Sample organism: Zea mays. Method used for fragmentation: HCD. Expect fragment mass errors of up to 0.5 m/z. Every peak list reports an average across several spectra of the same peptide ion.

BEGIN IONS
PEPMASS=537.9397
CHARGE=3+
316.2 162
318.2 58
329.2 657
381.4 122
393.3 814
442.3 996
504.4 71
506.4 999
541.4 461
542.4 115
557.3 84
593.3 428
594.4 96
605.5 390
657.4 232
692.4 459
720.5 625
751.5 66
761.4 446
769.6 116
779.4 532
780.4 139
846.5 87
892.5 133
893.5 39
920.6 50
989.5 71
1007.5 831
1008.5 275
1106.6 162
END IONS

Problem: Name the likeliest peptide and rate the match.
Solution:
- KFDSDVSLDVIAM(ox)R | high

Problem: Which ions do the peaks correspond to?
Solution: 381.4 -> b7-H2O^2; 393.3 -> y3; 504.4 -> b9^2; 506.4 -> y4; 593.3 -> b5; 594.4 -> b5 isotope; 605.5 -> y5; 692.4 -> b6; 720.5 -> y6; 751.5 -> a7; 761.4 -> b7-H2O; 779.4 -> b7; 780.4 -> b7 isotope; 892.5 -> b8; 893.5 -> b8 isotope; 920.6 -> y8; 989.5 -> b9-H2O; 1007.5 -> b9; 1008.5 -> b9 isotope; 1106.6 -> b10

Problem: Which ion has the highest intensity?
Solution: The ion y4 gives the peak at m/z 506.4; it corresponds to the last 4 residues (IAMR), charge 1+.

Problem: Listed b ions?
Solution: b5, b6, b7, b8, b9 and b10.

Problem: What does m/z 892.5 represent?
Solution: m/z 892.5 is b8: the first 8 residues (KFDSDVSL), charge 1+.